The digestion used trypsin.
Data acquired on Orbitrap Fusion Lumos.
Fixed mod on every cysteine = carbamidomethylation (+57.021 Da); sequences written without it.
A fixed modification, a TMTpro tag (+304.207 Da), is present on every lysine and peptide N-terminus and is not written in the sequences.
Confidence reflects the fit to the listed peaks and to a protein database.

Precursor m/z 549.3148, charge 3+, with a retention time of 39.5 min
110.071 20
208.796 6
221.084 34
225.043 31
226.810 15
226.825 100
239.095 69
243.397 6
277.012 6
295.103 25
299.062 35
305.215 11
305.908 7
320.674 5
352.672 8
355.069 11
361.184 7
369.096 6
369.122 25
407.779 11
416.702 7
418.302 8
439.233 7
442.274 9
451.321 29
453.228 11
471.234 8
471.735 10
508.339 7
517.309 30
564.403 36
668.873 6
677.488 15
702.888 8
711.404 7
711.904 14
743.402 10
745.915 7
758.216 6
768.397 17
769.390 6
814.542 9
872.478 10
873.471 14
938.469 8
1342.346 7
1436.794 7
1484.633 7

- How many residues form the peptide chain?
  Number of residues: 8.

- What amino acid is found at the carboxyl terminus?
  Residue: lysine (K).

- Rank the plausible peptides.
  HDM(ox)QHLLK
How sure: 0.99

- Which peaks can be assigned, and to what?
  451.321 -> y1, 564.403 -> y2, 677.488 -> y3, 814.542 -> y4, 407.779 -> y4^2, 442.274 -> b1, 352.672 -> b3^2, 416.702 -> b4^2, 768.397 -> b4-CH4SO, 110.071 -> imm H, 305.215 -> intact tag